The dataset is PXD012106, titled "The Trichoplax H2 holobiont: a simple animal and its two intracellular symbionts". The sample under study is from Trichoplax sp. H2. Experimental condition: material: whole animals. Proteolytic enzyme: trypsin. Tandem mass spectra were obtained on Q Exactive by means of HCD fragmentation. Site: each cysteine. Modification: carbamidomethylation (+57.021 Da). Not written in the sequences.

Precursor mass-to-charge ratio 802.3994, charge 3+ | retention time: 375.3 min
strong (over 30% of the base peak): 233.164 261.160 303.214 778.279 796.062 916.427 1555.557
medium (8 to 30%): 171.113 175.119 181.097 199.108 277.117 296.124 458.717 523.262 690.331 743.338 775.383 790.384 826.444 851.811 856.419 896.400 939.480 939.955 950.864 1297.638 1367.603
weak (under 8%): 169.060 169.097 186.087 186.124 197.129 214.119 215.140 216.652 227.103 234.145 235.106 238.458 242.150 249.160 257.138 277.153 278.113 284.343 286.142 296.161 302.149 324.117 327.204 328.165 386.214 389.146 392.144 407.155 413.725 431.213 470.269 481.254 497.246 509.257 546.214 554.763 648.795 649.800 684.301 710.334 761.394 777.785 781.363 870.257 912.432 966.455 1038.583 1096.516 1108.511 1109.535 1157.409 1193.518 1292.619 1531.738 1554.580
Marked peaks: 234.145 = y2, 743.338 = y6, 856.419 = y7, 497.246 = y8++, 1108.511 = y9, 554.763 = y9++, 1367.603 = y12, 684.301 = y12++, 790.384 = y14++, 171.113 = b2, 826.444 = b7, 413.725 = b7++, 470.269 = b8++, 1038.583 = b9, 775.383 = b14++, 781.363 = y14-H2O++, 1109.535 = y19-NH3++, 1531.738 = b14-H2O
Interpretation: IGRQELEIVSGDDHICFTTSK, 90%
Molecular formula: C102H165N29O36S | Calculated monoisotopic mass: 2404.1693 Da | Mass error: +2.9 ppm | Cleavages seen: 9 of 20 | From protein: Uncharacterized protein (TRIADDRAFT_33631, B3SCW4) | Position in protein: 82-102